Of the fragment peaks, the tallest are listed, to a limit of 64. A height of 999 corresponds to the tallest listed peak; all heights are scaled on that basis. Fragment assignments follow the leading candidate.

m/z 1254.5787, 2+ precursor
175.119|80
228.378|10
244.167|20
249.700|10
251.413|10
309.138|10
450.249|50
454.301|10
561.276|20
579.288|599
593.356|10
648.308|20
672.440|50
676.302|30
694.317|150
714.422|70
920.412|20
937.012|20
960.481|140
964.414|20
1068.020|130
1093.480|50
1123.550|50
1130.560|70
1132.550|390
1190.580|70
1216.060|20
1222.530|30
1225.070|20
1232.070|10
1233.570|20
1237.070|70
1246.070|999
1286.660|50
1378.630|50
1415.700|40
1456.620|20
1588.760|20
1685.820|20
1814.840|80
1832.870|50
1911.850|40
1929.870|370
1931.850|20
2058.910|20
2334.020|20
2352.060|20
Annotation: 175.119 is y1+ +R; 450.249 is y3+ +FQ; 579.288 is y4+ +E; 694.317 is y5+ +N(deam); 920.412 is y7+ +PE; 1130.560 is y9+ +PL; 1286.660 is y10+ +R; 1415.700 is y11+ +E; 1068.020 is y17++; 1132.550 is y18++ +E; 964.414 is b8+; 1093.480 is b9+ +E; 1222.530 is b10+ +E; 1378.630 is b11+ +R; 1588.760 is b13+ +PL; 1685.820 is b14+ +P; 1814.840 is b15+ +E; 1929.870 is b16+ +N(deam); 2058.910 is b17+ +E; 2334.020 is b19+ +FQ; 561.276 is y4-H2O+; 676.302 is y5-H2O+; 1123.550 is y18-H2O++; 1911.850 is b16-H2O+; 1246.070 is precursor-NH3++
Top candidate: EDEGYIKEEERPLPEN(deam)EFQR
ID confidence: very high, 99%
Close rivals: nothing close
Molecular formula: C108H162N28O41
Share of listed intensity explained: 83%
Cleavages seen: 12 of 19
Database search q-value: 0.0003
Protein: Potassium voltage-gated channel subfamily A member 2 (Kcna2, P63141)
Position in protein: 128-147
Organism: Mus musculus
Order taken from the database: E1-D2, G4-E8, P12-L13, F18-Q19

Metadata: Sampled organism(s): Mus musculus. Sample details: material: brain. The digest was prepared with trypsin. Recorded on Q Exactive.